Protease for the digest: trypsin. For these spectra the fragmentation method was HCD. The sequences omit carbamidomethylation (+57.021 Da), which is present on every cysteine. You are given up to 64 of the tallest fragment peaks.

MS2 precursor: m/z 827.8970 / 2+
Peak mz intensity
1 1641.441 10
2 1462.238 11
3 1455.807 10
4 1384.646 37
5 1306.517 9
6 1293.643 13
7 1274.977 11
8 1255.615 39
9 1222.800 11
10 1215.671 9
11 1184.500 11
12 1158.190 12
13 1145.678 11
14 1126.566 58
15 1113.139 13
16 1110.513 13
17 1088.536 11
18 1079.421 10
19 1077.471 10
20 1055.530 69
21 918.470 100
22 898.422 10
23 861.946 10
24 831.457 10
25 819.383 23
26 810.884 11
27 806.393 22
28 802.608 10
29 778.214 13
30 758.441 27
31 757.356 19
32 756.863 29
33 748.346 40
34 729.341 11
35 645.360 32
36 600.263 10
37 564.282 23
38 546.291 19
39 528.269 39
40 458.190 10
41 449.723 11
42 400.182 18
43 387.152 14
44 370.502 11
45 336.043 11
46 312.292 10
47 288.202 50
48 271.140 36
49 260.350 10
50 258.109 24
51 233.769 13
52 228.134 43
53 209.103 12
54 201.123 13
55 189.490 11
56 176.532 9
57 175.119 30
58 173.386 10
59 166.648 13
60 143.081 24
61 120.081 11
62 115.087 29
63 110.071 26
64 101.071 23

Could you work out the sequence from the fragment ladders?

With m/z 827.8970 and charge 2+, the precursor has a neutral mass of 1653.779 Da.

y series, read from the C-terminus, starting from water plus a proton (19.018):
y1 175.119: +156.101 = R
y2 288.202: +113.083 = L/I
y4 546.291: +258.089 = maybe E + E
y5 645.360: +99.069 = V
y6 758.441: +113.081 = L/I
y7 918.470: +160.029 = C(+57.02)
y8 1055.530: +137.060 = H
y9 1126.566: +71.036 = A
y10 1255.615: +129.049 = E
y11 1384.646: +129.031 = E
Beyond the last y ion, up to the whole peptide (MH+): 270.14 = a gap that could be N + R

The b series is read from the N-terminus and starts from a proton (1.007):
b ion 143.081: +142.074 = maybe A + A
b ion 271.140: +128.059 = Q
b ion 400.182: +129.042 = E
b ion 600.263: +200.081 = a gap that could be A + E

Putting the steps together: {142.074}QEEAHCLV{258.089}LR. This is not a full sequence. Leu and Ile weigh the same, so both are written L.

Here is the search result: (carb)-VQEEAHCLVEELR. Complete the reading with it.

The gap of 142.074 is (carb)-V, calculated 142.074.
The gap of 258.089 is EE, calculated 258.085.
Total: 1653.778 Da calculated, 1653.779 Da from the precursor.

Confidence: very high, 99%
Ions assigned: 101.071: imm(Q), 110.071: imm(H), 115.087: a1, 143.081: b1, 175.119: y1, 209.103: int(AH), 258.109: int(QE), 271.140: b2, 288.202: y2, 387.152: int(QEE), 400.182: b3, 458.190: int(QEEA), 528.269: y8^2, 546.291: y4, 600.263: b5, 645.360: y5, 748.346: y12-NH3^2, 756.863: y12^2, 758.441: y6, 819.383: precursor-NH3^2, 918.470: y7, 1055.530: y8, 1126.566: y9, 1255.615: y10, 1384.646: y11